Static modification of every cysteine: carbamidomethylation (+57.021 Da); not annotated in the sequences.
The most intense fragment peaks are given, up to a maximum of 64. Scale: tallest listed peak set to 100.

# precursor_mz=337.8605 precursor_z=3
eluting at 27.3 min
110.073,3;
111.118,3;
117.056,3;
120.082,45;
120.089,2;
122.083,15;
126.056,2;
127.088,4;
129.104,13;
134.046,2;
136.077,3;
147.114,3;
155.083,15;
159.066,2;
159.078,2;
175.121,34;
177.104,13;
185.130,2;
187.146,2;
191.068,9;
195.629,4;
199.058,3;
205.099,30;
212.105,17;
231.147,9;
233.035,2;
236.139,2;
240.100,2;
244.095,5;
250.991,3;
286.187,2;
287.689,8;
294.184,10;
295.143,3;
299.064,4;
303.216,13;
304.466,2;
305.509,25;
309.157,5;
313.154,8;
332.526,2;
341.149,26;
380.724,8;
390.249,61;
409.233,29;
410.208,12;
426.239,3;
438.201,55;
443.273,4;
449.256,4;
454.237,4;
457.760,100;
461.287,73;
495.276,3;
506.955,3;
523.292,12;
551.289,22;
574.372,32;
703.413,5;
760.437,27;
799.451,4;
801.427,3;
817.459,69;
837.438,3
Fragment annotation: y9 2+ (457.760); y4 (461.287); y8 (817.459); y3 (390.249); b5 (438.201); y1 (175.121); y5 (574.372); y8 2+ (409.233); y7 (760.437); PGGE internal (341.149); y9 3+ (305.509); b6 (551.289); PGG internal (212.105); PG internal (155.083); y2 (303.216); b2-H2O (177.104); a5 (410.208); a6 (523.292); y4 2+ (231.147); y5 2+ (287.689); y7 2+ (380.724); GGE internal (244.095); y6 (703.413); b4 (309.157); PG-CO internal (127.088); y3 2+ (195.629); y8-H2O (799.451); y4-H2O (443.273); y2-NH3 (286.187); LA internal (185.130); AS internal (159.078)
Suggested sequence: PPGGELASKR, probability 0.99
Mods: none
Elemental formula: C43H74N14O14
Calculated mass: 1010.5509 Da
Error: +8.7 ppm
Intensity explained: 78%
Protein match: Protein phosphatase 1A (PPM1A, P35813)
Residues: 346-355
Species: Homo sapiens
Measured neutral mass: 1010.560 Da
Order taken from the database: none

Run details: Sampled organism(s): Homo sapiens. Fragment ions were generated by HCD.